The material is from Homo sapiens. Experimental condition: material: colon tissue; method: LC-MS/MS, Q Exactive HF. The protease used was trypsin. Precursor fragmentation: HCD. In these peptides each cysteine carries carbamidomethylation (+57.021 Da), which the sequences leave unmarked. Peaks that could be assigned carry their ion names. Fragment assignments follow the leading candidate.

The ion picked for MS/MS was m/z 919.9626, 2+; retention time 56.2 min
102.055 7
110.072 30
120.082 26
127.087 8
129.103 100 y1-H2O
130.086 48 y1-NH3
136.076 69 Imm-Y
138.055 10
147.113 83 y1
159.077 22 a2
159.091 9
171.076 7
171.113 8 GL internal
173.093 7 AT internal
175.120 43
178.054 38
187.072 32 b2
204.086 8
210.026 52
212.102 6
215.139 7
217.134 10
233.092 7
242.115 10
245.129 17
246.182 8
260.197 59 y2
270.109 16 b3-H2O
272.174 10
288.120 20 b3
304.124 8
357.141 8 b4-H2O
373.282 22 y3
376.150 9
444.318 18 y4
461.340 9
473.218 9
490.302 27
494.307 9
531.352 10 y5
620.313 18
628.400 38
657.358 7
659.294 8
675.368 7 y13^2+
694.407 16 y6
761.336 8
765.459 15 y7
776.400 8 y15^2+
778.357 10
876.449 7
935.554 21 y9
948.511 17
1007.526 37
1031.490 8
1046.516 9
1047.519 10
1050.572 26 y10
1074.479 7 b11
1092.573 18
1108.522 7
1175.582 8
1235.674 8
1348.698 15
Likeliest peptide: DATSDNGKDGLAYSALLK, probability 99%
Mods: none | Precursor error: +2.6 ppm | Share of listed intensity explained: 50% | Protein's organism: Homo sapiens | Measured neutral mass: 1837.911 Da